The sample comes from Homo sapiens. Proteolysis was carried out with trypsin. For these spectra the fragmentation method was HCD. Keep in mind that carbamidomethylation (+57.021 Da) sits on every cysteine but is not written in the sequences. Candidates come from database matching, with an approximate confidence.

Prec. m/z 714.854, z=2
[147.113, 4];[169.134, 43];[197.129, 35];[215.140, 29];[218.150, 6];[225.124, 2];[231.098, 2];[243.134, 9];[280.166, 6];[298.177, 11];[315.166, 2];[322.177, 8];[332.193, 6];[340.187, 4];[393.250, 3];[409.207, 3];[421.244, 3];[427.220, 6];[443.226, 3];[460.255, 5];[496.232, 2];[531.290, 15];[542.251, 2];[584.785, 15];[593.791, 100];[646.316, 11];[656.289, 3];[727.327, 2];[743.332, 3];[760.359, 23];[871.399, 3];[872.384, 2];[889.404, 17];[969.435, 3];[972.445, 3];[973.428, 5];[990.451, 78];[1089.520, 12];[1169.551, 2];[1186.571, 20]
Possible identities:
- ELPVTENN[+0.9840]AQNAK, probability 98%
Elemental formula: C59H97N17O24
Bonds covered: 11 of 12
Protein match: Uncharacterized protein C19orf44 (C19orf44, Q9H6X5)
Position in protein: 157-169
Protein's organism: Homo sapiens
Residues the ladder does not order: E1-L2
Interpreted peaks:
593.791: y11(2+)
990.451: y9
169.134: internal-PV-28
197.129: internal-PV
215.140: a2
760.359: y7
1186.571: y11
889.404: y8
531.290: y5
584.785: y11-18(2+)
1089.520: y10
298.177: internal-PVT
646.316: y6
243.134: b2
322.177: b3-18
218.150: y2
332.193: y3
280.166: internal-PVT-18
427.220: internal-PVTE
973.428: y9-17
460.255: y4
340.187: b3
147.113: y1
871.399: y8-18
656.289: internal-PVTENN[+0.9840]
443.226: y4-17
743.332: y7-17
972.445: y9-18
421.244: b4-18
872.384: y8-17
231.098: internal-TE
315.166: y3-17
225.124: b2-18
1169.551: y11-17